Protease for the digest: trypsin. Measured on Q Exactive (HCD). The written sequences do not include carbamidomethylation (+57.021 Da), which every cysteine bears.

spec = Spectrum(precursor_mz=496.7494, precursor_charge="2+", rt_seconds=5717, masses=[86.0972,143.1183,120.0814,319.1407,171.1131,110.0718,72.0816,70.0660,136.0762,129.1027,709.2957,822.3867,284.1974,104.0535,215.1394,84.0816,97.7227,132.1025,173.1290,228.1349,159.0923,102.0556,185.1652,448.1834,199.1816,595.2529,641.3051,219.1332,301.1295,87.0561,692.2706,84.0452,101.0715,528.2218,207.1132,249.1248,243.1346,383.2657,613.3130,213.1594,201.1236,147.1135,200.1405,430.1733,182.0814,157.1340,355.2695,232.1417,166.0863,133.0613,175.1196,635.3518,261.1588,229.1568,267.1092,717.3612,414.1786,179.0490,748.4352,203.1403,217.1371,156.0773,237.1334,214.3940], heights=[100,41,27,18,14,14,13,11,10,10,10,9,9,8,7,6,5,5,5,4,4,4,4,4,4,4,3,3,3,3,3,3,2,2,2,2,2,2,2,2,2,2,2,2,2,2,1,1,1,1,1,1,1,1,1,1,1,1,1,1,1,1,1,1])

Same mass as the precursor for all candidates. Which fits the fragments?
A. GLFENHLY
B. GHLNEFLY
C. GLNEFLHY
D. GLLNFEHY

Candidate D: GLLNFEHY.

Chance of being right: 0.99
Identified fragments:
  84.0452 imm(E-H2O)
  86.0972 imm(L/I)
  87.0561 imm(N)
  102.0556 imm(E)
  110.0718 imm(H)
  120.0814 imm(F)
  136.0762 imm(Y)
  143.1183 a2
  171.1131 b2
  182.0814 y1
  200.1405 int LN-CO
  228.1349 int LN
  267.1092 int EH
  284.1974 b3
  301.1295 y2-H2O
  319.1407 y2
  414.1786 int FEH
  430.1733 y3-H2O
  448.1834 y3
  528.2218 int NFEH
  595.2529 y4
  692.2706 y5-NH3
  709.2957 y5
  822.3867 y6